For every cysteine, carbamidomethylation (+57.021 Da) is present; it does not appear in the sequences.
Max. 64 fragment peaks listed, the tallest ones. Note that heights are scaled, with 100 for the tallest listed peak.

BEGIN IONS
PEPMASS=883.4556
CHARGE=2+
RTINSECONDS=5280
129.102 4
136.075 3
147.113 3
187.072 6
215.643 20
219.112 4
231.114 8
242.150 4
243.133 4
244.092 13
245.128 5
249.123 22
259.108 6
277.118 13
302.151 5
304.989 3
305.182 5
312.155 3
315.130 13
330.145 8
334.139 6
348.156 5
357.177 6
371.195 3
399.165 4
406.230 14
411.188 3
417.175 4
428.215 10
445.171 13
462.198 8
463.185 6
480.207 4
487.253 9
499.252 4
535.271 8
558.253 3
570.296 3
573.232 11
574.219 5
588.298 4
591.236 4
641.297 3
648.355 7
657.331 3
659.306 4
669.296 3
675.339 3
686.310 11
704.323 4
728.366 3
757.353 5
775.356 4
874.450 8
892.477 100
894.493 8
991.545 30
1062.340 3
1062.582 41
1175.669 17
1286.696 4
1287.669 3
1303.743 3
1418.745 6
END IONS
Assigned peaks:
* 129.102 = y1-H2O
* 147.113 = y1
* 187.072 = int. AD
* 219.112 = int. FA
* 242.150 = int. QL
* 243.133 = int. LE
* 244.092 = int. DQ
* 245.128 = int. PF
* 249.123 = a2
* 259.108 = b2-H2O
* 277.118 = b2
* 305.182 = y3
* 315.130 = int. ADQ
* 330.145 = b3-H2O
* 334.139 = int. FAD
* 348.156 = b3
* 357.177 = int. DQL
* 406.230 = y4
* 428.215 = int. ADQL
* 445.171 = b4-H2O
* 462.198 = int. FADQ
* 463.185 = b4
* 487.253 = int. PFLE
* 535.271 = y5
* 573.232 = b5-H2O
* 574.219 = b5-NH3
* 588.298 = int. PFLET
* 591.236 = b5
* 648.355 = y6
* 675.339 = int. PFLETS
* 686.310 = b6-H2O
* 704.323 = b6
* 757.353 = b7-H2O
* 775.356 = b7
* 874.450 = precursor-H2O++
* 892.477 = y8
* 991.545 = y9
* 1062.582 = y10
* 1175.669 = y11
* 1286.696 = y12-NH3
* 1418.745 = y13
Assignment: EFADQLAVPFLETSAK (very strong, 99%)
Modified residues: none
Precursor error: +1.8 ppm
Intensity explained: 82%
Cleavages seen: 12 of 15
Measured neutral mass: 1764.897 Da
Residues the ladder does not order: E1-F2, P9-F10, S14-A15

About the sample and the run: For digestion, trypsin was used. Peptides were fragmented with HCD and the spectra were recorded on Q Exactive HF-X.